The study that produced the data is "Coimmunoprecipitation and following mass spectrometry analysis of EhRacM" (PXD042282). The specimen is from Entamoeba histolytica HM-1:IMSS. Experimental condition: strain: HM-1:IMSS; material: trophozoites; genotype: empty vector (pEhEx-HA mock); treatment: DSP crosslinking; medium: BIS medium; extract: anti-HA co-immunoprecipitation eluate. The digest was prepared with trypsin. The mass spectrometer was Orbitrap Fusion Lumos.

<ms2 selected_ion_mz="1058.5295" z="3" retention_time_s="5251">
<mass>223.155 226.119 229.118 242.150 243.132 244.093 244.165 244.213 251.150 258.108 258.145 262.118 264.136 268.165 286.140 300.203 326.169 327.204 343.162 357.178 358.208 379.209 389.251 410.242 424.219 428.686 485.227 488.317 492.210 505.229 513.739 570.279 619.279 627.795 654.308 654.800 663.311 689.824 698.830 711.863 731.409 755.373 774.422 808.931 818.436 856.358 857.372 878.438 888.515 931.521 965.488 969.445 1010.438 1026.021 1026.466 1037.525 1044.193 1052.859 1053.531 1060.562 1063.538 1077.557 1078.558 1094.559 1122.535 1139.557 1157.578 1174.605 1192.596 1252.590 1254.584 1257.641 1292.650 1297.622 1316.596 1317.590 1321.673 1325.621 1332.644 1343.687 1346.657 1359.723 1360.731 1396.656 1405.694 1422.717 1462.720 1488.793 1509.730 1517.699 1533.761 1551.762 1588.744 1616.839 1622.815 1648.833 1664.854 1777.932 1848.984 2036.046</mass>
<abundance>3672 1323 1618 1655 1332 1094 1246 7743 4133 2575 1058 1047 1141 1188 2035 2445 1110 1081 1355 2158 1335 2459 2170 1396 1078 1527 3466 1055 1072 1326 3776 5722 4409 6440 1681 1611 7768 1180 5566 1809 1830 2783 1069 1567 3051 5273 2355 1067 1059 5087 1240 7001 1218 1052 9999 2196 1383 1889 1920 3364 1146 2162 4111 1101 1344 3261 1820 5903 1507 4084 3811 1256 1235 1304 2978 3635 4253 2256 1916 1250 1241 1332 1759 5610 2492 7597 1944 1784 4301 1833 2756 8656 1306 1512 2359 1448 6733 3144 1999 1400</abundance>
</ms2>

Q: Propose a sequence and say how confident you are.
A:
  HLM[Oxidation]TENNLGIDAALIETFNELSNEVNKK (prob. 0.99)

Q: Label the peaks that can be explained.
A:
223.155 a2
229.118 internal ID
243.132 internal IE
244.093 internal EN
251.150 b2
258.108 internal DAA
262.118 internal FN
286.140 internal GID
343.162 internal NEV
357.178 internal NEL
389.251 y3
428.686 b7^2
485.227 b8^2
488.317 y4
492.210 internal ETFN
505.229 b9-17^2
513.739 b9^2
570.279 b10^2
619.279 b11-17^2
627.795 b11^2
654.308 b12-18^2
654.800 b12-17^2
663.311 b12^2
689.824 b13-18^2
698.830 b13^2
711.863 y12^2
731.409 y6
755.373 b14^2
818.436 y7
856.358 b7
931.521 y8
969.445 b8
1026.466 b9
1052.859 prec-17^3
1060.562 y9
1094.559 y20-17^2
1122.535 b10-17
1139.557 b10
1157.578 y10-17
1174.605 y10
1254.584 b11
1297.622 a12
1321.673 y11
1325.621 b12
1396.656 b13
1405.694 y12-17
1422.717 y12
1509.730 b14
1533.761 y13-18
1551.762 y13
1622.815 b15
1664.854 y14
1777.932 y15
1848.984 y16